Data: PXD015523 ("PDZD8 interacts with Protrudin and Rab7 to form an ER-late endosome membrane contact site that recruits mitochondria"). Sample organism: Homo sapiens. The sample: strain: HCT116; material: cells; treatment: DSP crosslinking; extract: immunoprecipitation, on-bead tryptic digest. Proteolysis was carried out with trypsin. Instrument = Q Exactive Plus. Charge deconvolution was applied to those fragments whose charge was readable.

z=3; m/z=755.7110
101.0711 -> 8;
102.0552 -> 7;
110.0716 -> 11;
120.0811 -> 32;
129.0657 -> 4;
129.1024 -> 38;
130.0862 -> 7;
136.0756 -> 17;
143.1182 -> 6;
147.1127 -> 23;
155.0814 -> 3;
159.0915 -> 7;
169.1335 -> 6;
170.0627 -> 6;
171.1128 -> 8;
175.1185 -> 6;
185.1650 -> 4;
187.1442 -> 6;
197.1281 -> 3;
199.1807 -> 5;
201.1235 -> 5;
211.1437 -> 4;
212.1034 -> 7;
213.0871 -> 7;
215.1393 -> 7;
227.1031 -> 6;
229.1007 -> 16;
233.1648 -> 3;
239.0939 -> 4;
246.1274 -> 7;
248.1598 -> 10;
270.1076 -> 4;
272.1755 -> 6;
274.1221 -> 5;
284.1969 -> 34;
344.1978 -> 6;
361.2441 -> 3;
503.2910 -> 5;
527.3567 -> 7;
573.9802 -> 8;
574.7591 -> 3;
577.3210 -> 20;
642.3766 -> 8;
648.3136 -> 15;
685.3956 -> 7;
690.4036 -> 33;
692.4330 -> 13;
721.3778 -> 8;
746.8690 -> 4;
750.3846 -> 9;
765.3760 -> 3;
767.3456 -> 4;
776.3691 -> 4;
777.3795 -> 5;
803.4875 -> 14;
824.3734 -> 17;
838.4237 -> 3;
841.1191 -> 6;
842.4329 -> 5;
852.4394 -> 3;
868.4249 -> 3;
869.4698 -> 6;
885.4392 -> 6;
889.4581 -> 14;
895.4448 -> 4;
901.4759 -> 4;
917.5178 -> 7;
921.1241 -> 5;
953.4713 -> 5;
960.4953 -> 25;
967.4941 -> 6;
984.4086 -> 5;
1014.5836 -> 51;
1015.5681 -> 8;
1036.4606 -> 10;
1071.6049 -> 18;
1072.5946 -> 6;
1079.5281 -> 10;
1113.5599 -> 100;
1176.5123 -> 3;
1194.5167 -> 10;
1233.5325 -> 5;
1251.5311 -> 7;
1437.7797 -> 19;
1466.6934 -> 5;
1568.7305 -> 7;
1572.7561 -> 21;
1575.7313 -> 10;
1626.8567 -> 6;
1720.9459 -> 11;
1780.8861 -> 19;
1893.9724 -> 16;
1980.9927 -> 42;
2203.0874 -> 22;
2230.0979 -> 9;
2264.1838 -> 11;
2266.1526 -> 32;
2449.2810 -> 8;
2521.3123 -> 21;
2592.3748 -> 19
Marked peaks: 1014.5836 = y9, 129.1024 = y1-H2O, 690.4036 = y6, 120.0811 = imm. F, 147.1127 = y1, 577.3210 = y5, 1071.6049 = y10, 824.3734 = b6, 803.4875 = y7, 1575.7313 = b14, 1194.5167 = b10, 1036.4606 = b8, 248.1598 = y2, 721.3778 = y14^2, 159.0915 = imm. W, 1251.5311 = b11, 130.0862 = y1-NH3, 917.5178 = y8, 1233.5325 = b11-H2O, 767.3456 = b5, 895.4448 = b16^2, 270.1076 = internal GPD, 361.2441 = y3, 1176.5123 = b10-H2O
Proposed sequence: KIW(diox)C(cam)FGPDGTGPNILTDITK
Confidence: 0.85
Modifications: dioxidation on W3 and carbamidomethylation on C4
Chemical formula: C101H157N25O32S
Intensity explained: 30%
Cleavages seen: 13 of 19
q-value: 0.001
Protein: Elongation factor 2 (EEF2, P13639)
Observed mass: 2264.111 Da
Residues the ladder does not order: K1-F5, P7-D8, G9-T10